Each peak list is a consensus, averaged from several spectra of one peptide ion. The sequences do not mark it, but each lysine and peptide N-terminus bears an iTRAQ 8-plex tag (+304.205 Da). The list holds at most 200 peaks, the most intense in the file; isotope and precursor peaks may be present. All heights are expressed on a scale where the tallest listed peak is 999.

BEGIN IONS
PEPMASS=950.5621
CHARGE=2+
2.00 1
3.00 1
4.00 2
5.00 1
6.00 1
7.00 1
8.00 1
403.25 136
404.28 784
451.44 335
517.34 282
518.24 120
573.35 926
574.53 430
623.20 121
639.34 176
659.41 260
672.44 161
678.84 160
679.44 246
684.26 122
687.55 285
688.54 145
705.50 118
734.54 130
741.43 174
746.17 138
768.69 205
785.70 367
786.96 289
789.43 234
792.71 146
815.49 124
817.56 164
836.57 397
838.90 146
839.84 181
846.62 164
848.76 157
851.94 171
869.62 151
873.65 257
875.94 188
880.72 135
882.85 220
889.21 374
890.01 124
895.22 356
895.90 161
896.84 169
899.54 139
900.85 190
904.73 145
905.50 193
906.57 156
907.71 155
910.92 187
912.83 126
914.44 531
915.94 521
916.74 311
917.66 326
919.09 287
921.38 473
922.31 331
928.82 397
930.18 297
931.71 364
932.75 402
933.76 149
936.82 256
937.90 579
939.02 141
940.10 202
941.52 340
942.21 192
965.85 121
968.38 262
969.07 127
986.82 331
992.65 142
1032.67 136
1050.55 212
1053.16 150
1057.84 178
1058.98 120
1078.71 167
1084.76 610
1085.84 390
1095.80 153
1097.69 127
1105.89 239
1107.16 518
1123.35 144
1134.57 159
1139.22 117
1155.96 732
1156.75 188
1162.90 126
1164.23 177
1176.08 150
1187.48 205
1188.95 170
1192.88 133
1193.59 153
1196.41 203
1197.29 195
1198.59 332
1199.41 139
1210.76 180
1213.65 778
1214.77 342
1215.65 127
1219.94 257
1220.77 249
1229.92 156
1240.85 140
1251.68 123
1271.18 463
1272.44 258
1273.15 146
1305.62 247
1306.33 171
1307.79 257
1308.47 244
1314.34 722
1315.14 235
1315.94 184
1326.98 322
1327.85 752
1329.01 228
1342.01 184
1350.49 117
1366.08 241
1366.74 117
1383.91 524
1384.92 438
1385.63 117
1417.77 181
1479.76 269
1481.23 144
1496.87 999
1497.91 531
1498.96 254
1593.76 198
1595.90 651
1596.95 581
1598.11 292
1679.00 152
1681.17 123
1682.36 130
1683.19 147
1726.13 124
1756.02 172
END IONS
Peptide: VLGIEGIELVGINNR
Estimated confidence: 99%
PTMs: only the fixed ones
Elemental formula: C77[13C]7H146N23[15N]O25
Matched intensity: 25%
Cleavages seen: 10 of 14
From protein: Indole-3-glycerol phosphate synthase, chloroplastic (IGPS, P49572)
Taxon: Arabidopsis thaliana
Order not fixed by the main ion series: G3-I4, E8-L9, G11-I12
Ions assigned:
mz,ion
403.25,y3
573.35,y5
672.44,y6
914.44,y8
1084.76,y10
1213.65,y11
1383.91,y13
1496.87,y14
404.28,b1
517.34,b2
687.55,b4
873.65,b6
1327.85,b10
1726.13,b14
1097.69,b8-H2O
1210.76,b9-H2O
941.52,prec-H2O++
518.24,b2 M+1
574.53,y5 M+1
688.54,b4 M+1
1085.84,y10 M+1
1214.77,y11 M+1
1329.01,b10 M+1

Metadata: The biological source of the sample is Arabidopsis thaliana. Fragmentation method: CID. The fragment scans are low resolution (about ±0.5 m/z).